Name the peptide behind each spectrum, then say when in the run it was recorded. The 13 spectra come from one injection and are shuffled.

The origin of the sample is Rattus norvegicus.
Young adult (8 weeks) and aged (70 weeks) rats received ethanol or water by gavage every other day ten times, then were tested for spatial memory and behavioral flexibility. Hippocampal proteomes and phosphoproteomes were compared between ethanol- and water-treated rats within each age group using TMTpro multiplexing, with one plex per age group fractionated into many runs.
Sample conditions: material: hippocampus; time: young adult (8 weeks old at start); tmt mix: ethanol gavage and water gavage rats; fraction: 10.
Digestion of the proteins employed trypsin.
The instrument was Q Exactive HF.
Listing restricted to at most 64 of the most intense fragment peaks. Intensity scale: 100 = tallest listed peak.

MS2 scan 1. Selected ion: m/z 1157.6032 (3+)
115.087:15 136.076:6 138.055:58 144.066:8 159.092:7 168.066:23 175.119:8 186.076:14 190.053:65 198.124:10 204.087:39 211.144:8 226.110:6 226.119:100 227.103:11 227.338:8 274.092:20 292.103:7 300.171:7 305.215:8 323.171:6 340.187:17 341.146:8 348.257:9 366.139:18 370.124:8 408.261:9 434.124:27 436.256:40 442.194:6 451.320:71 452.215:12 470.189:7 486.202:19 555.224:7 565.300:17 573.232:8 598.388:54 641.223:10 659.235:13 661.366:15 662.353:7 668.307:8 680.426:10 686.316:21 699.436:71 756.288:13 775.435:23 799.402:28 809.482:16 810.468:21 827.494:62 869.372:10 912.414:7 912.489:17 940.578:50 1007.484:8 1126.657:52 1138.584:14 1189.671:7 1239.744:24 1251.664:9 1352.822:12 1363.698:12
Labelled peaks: y1 +K[TMTpro] at 451.320 | y2 +F at 598.388 | y3 +T at 699.436 | y4 +Q at 827.494 | y5 +L at 940.578 | y6 +W at 1126.657 | y7 +I at 1239.744 | y8 +I at 1352.822 | b1 +[Acetyl]-M[Oxidation] at 190.053 | b3 +ED at 434.124 | b5 +PQ at 659.235 | b6 +P at 756.288 | b7 +L at 869.372 | y4-H2O at 809.482 | y4-NH3 at 810.468 | b3-CH4SO at 370.124 | b5-H2O at 641.223 | internal PQ-CO at 198.124 | internal PL at 211.144 | internal PQ at 226.119 | internal PE at 227.103 | internal IW at 300.171 | internal PQP at 323.171 | internal PEL at 340.187 | internal DPQ at 341.146 | internal PQPL at 436.256 | internal PQPE at 452.215 | internal EDPQ at 470.189 | internal PLC[Carbamidomethyl]D at 486.202 | internal PQPEL at 565.300 | internal PLC[Carbamidomethyl]DS at 573.232 | internal PQPLPQ at 661.366 | internal PLPQPE at 662.353 | internal PLC[Carbamidomethyl]DSL at 686.316 | immonium W at 159.092 | intact tag at 305.215
Top candidate: [Acetyl]-M[Oxidation]EDPQPLPQPELPLC[Carbamidomethyl]DSLIIWLQTFK[TMTpro] (secure)
RT: 108.9 min

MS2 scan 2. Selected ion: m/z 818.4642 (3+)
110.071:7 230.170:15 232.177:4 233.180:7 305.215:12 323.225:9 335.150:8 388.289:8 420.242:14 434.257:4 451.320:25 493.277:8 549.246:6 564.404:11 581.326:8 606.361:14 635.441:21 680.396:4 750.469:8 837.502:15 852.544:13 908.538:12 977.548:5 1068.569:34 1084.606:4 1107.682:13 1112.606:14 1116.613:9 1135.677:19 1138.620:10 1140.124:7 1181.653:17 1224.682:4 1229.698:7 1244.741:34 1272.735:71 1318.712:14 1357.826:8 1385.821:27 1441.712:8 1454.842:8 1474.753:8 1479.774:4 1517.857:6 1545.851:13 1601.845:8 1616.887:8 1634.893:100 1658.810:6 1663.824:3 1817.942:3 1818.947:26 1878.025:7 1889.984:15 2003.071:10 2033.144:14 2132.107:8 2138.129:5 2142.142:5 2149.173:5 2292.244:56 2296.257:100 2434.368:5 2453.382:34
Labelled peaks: y1 +K[TMTpro] at 451.320 | y2 +L at 564.404 | y3 +A at 635.441 | y4 +D at 750.469 | y5 +S at 837.502 | y6 +A at 908.538 | y7 +C[Carbamidomethyl] at 1068.569 | y8 +I at 1181.653 | y9 +H at 1318.712 | y11 +PW at 1601.845 | b1 +[TMTpro]-D at 420.242 | b2 +K[TMTpro] at 852.544 | b4 +PW at 1135.677 | b5 +H at 1272.735 | b6 +I at 1385.821 | b7 +C[Carbamidomethyl] at 1545.851 | b8 +A at 1616.887 | b10 +SD at 1818.947 | b11 +A at 1889.984 | b12 +L at 2003.071 | a4 at 1107.682 | a5 at 1244.741 | a6 at 1357.826 | a7 at 1517.857 | prec at 2453.382 | immonium H at 110.071 | intact tag at 305.215
Top candidate: [TMTpro]-DK[TMTpro]PWHIC[Carbamidomethyl]ASDALK[TMTpro] (secure)
RT: 60.1 min

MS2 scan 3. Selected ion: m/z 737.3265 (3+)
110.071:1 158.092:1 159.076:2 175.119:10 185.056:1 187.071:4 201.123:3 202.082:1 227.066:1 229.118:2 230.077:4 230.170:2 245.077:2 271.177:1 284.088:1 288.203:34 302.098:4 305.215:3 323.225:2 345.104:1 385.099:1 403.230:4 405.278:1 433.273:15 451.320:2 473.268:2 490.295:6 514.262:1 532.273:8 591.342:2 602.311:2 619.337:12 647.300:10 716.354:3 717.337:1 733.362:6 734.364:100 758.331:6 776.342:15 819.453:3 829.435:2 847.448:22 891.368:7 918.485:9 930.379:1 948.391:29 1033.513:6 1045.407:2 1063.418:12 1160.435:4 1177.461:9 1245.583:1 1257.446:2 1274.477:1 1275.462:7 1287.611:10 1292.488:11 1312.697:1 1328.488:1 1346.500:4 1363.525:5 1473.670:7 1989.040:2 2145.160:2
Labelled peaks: y1 +R at 175.119 | y2 +I at 288.203 | y3 +D at 403.230 | y4 +E at 532.273 | y5 +D at 647.300 | y6 +E at 776.342 | y7 +D at 891.368 | y8 +G at 948.391 | y9 +D at 1063.418 | y10 +N at 1177.461 | y11 +D at 1292.488 | y12 +A at 1363.525 | b1 +[TMTpro]-Q at 433.273 | b2 +G at 490.295 | b3 +E at 619.337 | b4 +D at 734.364 | b5 +L at 847.448 | b6 +A at 918.485 | b7 +D at 1033.513 | y1-NH3 at 158.092 | y2-NH3 at 271.177 | y4-H2O at 514.262 | y6-H2O at 758.331 | y8-H2O at 930.379 | y9-H2O at 1045.407 | y10-NH3 at 1160.435 | y11-H2O at 1274.477 | y11-NH3 at 1275.462 | y12-NH3 at 1346.500 | b2-NH3 at 473.268 | b3-NH3 at 602.311 | b4-H2O at 716.354 | b4-NH3 at 717.337 | b5-H2O at 829.435 | a1 at 405.278 | a3 at 591.342 | a5 at 819.453 | internal GE-CO at 159.076 | internal GE at 187.071 | internal DL-CO at 201.123 | internal DN-CO at 202.082 | internal ED-H2O at 227.066 | internal DL at 229.118 | internal DN at 230.077 | internal ED at 245.077 | internal GED-H2O at 284.088 | internal GED at 302.098 | internal DND at 345.104 | intact tag at 305.215
Top candidate: [TMTpro]-QGEDLADNDGDEDEDIR (secure)
RT: 45.0 min

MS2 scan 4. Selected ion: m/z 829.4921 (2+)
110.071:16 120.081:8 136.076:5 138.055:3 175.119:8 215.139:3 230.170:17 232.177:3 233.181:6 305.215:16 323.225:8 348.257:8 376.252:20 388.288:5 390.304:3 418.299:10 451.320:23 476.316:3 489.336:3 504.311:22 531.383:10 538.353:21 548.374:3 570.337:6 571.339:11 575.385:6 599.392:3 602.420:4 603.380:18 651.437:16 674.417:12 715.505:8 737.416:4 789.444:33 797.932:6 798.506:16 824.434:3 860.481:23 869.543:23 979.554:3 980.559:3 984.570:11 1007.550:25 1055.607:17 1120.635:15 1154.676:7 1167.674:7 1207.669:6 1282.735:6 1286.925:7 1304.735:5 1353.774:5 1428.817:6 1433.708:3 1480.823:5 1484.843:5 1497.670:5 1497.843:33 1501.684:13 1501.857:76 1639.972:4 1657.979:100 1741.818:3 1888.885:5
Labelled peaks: y1 +K[TMTpro] at 451.320 | y2 +S at 538.353 | y3 +L at 651.437 | y4 +F at 798.506 | y5 +A at 869.543 | y6 +D at 984.570 | y7 +A at 1055.607 | y8 +V at 1154.676 | y9 +Q at 1282.735 | b1 +[TMTpro]-A at 376.252 | b2 +Q at 504.311 | b3 +V at 603.380 | b4 +A at 674.417 | b5 +D at 789.444 | b6 +A at 860.481 | b7 +F at 1007.550 | b8 +L at 1120.635 | b9 +S at 1207.669 | a1 at 348.257 | a2 at 476.316 | a3 at 575.385 | a7 at 979.554 | prec at 1657.979 | immonium F at 120.081 | intact tag at 305.215 | a7 iso1 at 980.559
Top candidate: [TMTpro]-AQVADAFLSK[TMTpro] (secure)
RT: 75.7 min

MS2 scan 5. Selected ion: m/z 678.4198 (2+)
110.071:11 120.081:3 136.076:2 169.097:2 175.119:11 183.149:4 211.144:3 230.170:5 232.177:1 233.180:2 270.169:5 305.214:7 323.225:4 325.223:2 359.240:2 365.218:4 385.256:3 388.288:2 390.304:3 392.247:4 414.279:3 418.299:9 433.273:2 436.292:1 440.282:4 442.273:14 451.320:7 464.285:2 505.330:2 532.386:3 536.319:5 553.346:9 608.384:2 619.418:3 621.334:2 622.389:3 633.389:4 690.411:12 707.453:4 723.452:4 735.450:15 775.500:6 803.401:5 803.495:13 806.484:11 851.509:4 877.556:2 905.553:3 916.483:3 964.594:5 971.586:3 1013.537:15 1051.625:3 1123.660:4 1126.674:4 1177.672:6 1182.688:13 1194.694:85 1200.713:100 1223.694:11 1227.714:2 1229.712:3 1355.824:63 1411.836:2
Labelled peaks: y1 +R at 175.119 | y3 +PL at 385.256 | y5 +PA at 553.346 | y7 +GI at 723.452 | y8 +Q at 851.509 | y9 +L at 964.594 | b1 +[TMTpro]-S at 392.247 | b2 +L at 505.330 | b3 +Q at 633.389 | b4 +G at 690.411 | b5 +I at 803.495 | b7 +PA at 971.586 | y5-NH3 at 536.319 | a5 at 775.500 | intact tag at 305.214
Top candidate: [TMTpro]-SLQGIPAPLR (secure)
RT: 68.5 min

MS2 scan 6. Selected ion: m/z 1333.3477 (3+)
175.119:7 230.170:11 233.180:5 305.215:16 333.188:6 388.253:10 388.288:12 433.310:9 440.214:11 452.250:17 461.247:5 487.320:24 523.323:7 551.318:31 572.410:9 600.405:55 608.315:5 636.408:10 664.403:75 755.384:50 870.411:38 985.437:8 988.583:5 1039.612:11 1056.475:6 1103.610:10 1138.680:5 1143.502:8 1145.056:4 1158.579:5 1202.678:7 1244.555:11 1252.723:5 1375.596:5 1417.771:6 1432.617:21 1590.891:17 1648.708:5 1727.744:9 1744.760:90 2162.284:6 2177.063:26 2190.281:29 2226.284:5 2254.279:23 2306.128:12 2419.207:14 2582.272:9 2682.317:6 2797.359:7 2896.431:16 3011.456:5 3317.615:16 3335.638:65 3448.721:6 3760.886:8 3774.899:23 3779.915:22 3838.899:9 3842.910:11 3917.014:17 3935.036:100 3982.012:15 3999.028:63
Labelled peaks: y1 +R at 175.119 | y3 +GT at 333.188 | y4 +Q at 461.247 | y5 +F at 608.315 | y6 +F at 755.384 | y7 +D at 870.411 | y8 +D at 985.437 | y9 +A at 1056.475 | y10 +S at 1143.502 | y11 +T at 1244.555 | y12 +M at 1375.596 | y13 +G at 1432.617 | y16 +PSQ at 1744.760 | y17 +K[TMTpro] at 2177.063 | y21 at 2682.317 | b1 +[TMTpro]-M[Oxidation] at 452.250 | b2 +V at 551.318 | b3 +I at 664.403 | b7 at 988.583 | b8 +D at 1103.610 | b9 +V at 1202.678 | b11 +NT at 1417.771 | b15 at 2254.279 | y16-NH3 at 1727.744 | y28-NH3 at 3317.615 | b2-CH4SO at 487.320 | b3-CH4SO at 600.405 | b8-CH4SO at 1039.612 | b9-CH4SO at 1138.680 | b10-CH4SO at 1252.723 | b15-CH4SO at 2190.281 | a2 at 523.323 | a3 at 636.408 | a15 at 2226.284 | internal PGGID at 440.214 | intact tag at 305.215
Top candidate: [TMTpro]-M[Oxidation]VIPGGIDVNTYLQK[TMTpro]PSQGMTSADDFFQGTR (secure)
RT: 90.8 min

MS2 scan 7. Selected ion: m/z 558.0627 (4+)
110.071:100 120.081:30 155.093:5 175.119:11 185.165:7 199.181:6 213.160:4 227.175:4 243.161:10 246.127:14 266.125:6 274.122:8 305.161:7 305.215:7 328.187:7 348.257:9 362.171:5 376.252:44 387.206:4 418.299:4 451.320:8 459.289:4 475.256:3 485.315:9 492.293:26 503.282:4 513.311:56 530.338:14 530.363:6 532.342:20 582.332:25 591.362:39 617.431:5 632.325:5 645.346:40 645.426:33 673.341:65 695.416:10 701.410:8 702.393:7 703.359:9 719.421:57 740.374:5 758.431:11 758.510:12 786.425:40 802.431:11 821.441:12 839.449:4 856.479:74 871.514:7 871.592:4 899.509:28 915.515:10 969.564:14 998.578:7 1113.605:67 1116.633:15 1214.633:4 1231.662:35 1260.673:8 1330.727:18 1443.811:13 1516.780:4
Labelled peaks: y1 +R at 175.119 | y4 +GLF at 492.293 | y5 +V at 591.362 | y6 +Q at 719.421 | y7 +H at 856.479 | y8 +L at 969.564 | y9 +F at 1116.633 | y10 +D at 1231.662 | y11 +V at 1330.727 | y12 +L at 1443.811 | b1 +[TMTpro]-A at 376.252 | b2 +H at 513.311 | b3 +C[Carbamidomethyl] at 673.341 | b4 +L at 786.425 | b5 +L at 899.509 | b6 +V at 998.578 | b7 +D at 1113.605 | b8 +F at 1260.673 | y2-NH3 at 305.161 | y6-NH3 at 702.393 | y7-NH3 at 839.449 | y10-NH3 at 1214.633 | a1 at 348.257 | a2 at 485.315 | a3 at 645.346 | a4 at 758.431 | a5 at 871.514 | internal LV-CO at 185.165 | internal LL-CO at 199.181 | internal LV at 213.160 | internal LL at 227.175 | internal C[Carbamidomethyl]L-CO at 246.127 | internal HQ at 266.125 | internal C[Carbamidomethyl]L at 274.122 | internal LVD at 328.187 | internal VDF at 362.171 | internal C[Carbamidomethyl]LL at 387.206 | internal LVDF at 475.256 | immonium H at 110.071 | immonium F at 120.081 | intact tag at 305.215
Top candidate: [TMTpro]-AHC[Carbamidomethyl]LLVDFLHQVGLFR (secure)
RT: 97.0 min

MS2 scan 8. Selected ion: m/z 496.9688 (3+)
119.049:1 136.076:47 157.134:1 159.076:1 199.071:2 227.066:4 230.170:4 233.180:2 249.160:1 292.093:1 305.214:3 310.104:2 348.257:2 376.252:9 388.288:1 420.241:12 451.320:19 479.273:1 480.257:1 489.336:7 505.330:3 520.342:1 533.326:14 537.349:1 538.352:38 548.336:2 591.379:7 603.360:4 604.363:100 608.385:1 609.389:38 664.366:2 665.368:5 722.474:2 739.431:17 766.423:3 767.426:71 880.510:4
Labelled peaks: y1 +K[TMTpro] at 451.320 | y2 +S at 538.352 | y3 +A at 609.389 | y4 +I at 722.474 | b1 +[TMTpro]-A at 376.252 | b2 +L at 489.336 | b3 +D at 604.363 | b4 +Y at 767.426 | b5 +I at 880.510 | y2-H2O at 520.342 | y3-H2O at 591.379 | a1 at 348.257 | a4 at 739.431 | internal AS at 159.076 | immonium Y at 136.076 | intact tag at 305.214
Top candidate: [TMTpro]-ALDYIASK[TMTpro] (secure)
RT: 70.6 min

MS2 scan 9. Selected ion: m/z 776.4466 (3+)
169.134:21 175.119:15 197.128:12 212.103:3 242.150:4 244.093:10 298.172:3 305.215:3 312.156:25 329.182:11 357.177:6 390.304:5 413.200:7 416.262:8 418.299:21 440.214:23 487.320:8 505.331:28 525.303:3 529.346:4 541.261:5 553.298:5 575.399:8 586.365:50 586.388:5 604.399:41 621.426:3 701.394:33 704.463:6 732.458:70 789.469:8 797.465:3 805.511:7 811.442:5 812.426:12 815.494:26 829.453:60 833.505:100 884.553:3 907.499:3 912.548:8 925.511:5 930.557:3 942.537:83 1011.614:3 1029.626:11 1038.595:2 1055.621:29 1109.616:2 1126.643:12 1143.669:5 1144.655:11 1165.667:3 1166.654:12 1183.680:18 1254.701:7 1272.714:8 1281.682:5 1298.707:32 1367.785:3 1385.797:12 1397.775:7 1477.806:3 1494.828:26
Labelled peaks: y1 +R at 175.119 | y3 +QL at 416.262 | y4 +L at 529.346 | y5 +G at 586.365 | y6 +D at 701.394 | y7 +Q at 829.453 | y8 +L at 942.537 | y9 +L at 1055.621 | y10 +Q at 1183.680 | y11 +D at 1298.707 | y12 +V at 1397.775 | y13 +P at 1494.828 | b1 +[TMTpro]-I at 418.299 | b2 +S at 505.331 | b3 +V at 604.399 | b4 +Q at 732.458 | b5 +T at 833.505 | b6 +P at 930.557 | b7 +V at 1029.626 | b8 +D at 1144.655 | b9 +Q at 1272.714 | b10 +L at 1385.797 | y7-H2O at 811.442 | y7-NH3 at 812.426 | y8-NH3 at 925.511 | y9-NH3 at 1038.595 | y10-H2O at 1165.667 | y10-NH3 at 1166.654 | y11-NH3 at 1281.682 | y13-NH3 at 1477.806 | b2-H2O at 487.320 | b3-H2O at 586.388 | b5-H2O at 815.494 | b6-H2O at 912.548 | b7-H2O at 1011.614 | b8-H2O at 1126.643 | b9-H2O at 1254.701 | b10-H2O at 1367.785 | a1 at 390.304 | a4 at 704.463 | a5 at 805.511 | internal PV-CO at 169.134 | internal PV at 197.128 | internal QL at 242.150 | internal DQ at 244.093 | internal PVD at 312.156 | internal VQT at 329.182 | internal DQL at 357.177 | internal TPVD at 413.200 | internal PVDQ at 440.214 | internal PVDQL at 553.298 | intact tag at 305.215
Top candidate: [TMTpro]-ISVQTPVDQLLQDGLQLR (secure)
RT: 100.4 min

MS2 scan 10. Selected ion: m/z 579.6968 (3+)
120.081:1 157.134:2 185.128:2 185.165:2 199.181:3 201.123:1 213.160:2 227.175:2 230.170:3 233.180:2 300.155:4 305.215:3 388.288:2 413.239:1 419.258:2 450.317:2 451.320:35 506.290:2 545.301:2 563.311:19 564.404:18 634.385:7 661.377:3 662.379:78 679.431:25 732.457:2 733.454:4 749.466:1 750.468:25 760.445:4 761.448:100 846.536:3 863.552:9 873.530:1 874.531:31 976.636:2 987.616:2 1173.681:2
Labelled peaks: y1 +K[TMTpro] at 451.320 | y2 +L at 564.404 | y3 +D at 679.431 | y4 +A at 750.468 | y5 +L at 863.552 | y6 +I at 976.636 | b1 +[TMTpro]-N at 419.258 | b2 +S at 506.290 | b3 +G at 563.311 | b4 +V at 662.379 | b5 +V at 761.448 | b6 +I at 874.531 | b7 +L at 987.616 | b9 +AD at 1173.681 | y4-H2O at 732.457 | b3-H2O at 545.301 | a4 at 634.385 | a5 at 733.454 | a6 at 846.536 | internal LA-CO at 157.134 | internal LA at 185.128 | internal VI-CO at 185.165 | internal IL-CO at 199.181 | internal VI at 213.160 | internal IL at 227.175 | internal LAD at 300.155 | internal ILAD at 413.239 | intact tag at 305.215
Top candidate: [TMTpro]-NSGVVILADLK[TMTpro] (secure)
RT: 84.4 min

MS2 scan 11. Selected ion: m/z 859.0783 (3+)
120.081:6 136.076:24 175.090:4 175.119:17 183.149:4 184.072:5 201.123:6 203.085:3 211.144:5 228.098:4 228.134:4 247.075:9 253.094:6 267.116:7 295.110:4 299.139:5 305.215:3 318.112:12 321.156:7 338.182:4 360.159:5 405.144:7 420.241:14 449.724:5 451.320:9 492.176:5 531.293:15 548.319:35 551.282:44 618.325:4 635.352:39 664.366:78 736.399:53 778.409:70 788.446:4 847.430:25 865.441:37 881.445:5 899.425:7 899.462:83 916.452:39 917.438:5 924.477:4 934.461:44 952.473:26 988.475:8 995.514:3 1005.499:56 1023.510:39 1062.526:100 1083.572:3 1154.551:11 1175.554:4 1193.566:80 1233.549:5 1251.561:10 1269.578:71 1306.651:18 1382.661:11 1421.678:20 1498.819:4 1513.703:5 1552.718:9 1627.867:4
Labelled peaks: y1 +R at 175.119 | y2 +Y at 338.182 | y4 +PL at 548.319 | y5 +S at 635.352 | y6 +T at 736.399 | y7 +Y at 899.462 | y8 +Y at 1062.526 | y9 +M at 1193.566 | y10 +I at 1306.651 | y11 +D at 1421.678 | y12 +M at 1552.718 | b1 +[TMTpro]-D at 420.241 | b2 +M at 551.282 | b3 +L at 664.366 | b4 +N at 778.409 | b5 +S at 865.441 | b6 +S at 952.473 | b7 +A at 1023.510 | b8 +M at 1154.551 | b9 +D at 1269.578 | b10 +I at 1382.661 | b11 +M at 1513.703 | y2-NH3 at 321.156 | y4-NH3 at 531.293 | y5-NH3 at 618.325 | y7-H2O at 881.445 | y9-H2O at 1175.554 | b5-H2O at 847.430 | b6-H2O at 934.461 | b7-H2O at 1005.499 | b9-H2O at 1251.561 | a6 at 924.477 | a7 at 995.514 | internal AM-CO at 175.090 | internal PL-CO at 183.149 | internal AM at 203.085 | internal PL at 211.144 | internal LN at 228.134 | internal MD at 247.075 | internal MY-CO at 267.116 | internal MY at 295.110 | internal AMD at 318.112 | internal MDI at 360.159 | internal SAMD at 405.144 | immonium Y at 136.076 | intact tag at 305.215
Top candidate: [TMTpro]-DMLNSSAMDIMYYTSPLYR (secure)
RT: 99.2 min

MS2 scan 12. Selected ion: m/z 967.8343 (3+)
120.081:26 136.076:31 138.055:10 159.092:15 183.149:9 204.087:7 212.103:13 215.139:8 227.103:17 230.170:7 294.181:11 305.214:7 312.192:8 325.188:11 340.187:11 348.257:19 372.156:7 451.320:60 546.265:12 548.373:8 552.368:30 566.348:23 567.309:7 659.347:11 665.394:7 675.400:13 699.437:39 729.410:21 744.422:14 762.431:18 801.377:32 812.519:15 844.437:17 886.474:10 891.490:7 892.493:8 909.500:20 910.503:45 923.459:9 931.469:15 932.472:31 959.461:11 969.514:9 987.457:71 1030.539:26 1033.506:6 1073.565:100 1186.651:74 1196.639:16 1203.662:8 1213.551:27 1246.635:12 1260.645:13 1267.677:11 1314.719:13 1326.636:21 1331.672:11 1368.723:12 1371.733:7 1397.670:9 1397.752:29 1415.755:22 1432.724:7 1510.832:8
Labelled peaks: y1 +K[TMTpro] at 451.320 | y2 +T at 552.368 | y3 +F at 699.437 | y4 +L at 812.519 | y7 +EDF at 1203.662 | y13^2+ at 909.500 | b2 +[TMTpro]-FD at 567.309 | b4 +SM[Oxidation] at 801.377 | b5 +W at 987.457 | b7 +PE at 1213.551 | b8 +L at 1326.636 | b9 +A at 1397.670 | b5-CH4SO at 923.459 | a5 at 959.461 | internal PEL at 340.187 | immonium F at 120.081 | immonium W at 159.092 | intact tag at 305.214
Top candidate: [TMTpro]-FDSM[Oxidation]WPELASTLEDFLFTK[TMTpro] (secure)
RT: 107.0 min

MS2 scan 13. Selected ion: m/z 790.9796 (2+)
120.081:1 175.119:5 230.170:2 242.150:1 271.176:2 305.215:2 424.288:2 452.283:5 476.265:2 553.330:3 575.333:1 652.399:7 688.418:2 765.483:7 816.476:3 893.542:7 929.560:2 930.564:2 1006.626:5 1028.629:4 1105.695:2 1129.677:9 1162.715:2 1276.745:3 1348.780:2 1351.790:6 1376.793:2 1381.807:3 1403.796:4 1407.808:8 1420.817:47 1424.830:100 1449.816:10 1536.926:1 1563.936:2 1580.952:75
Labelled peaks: y1 +R at 175.119 | y4 +GML at 476.265 | y5 +V at 575.333 | y6 +L at 688.418 | y7 +Q at 816.476 | y8 +I at 929.560 | y9 +V at 1028.629 | y10 +T at 1129.677 | b1 +[TMTpro]-F at 452.283 | b2 +T at 553.330 | b3 +V at 652.399 | b4 +I at 765.483 | b5 +Q at 893.542 | b6 +L at 1006.626 | b7 +V at 1105.695 | b8 +G at 1162.715 | y2-NH3 at 271.176 | a1 at 424.288 | prec at 1580.952 | immonium F at 120.081 | intact tag at 305.215
Top candidate: [TMTpro]-FTVIQLVGMLR (secure)
RT: 102.7 min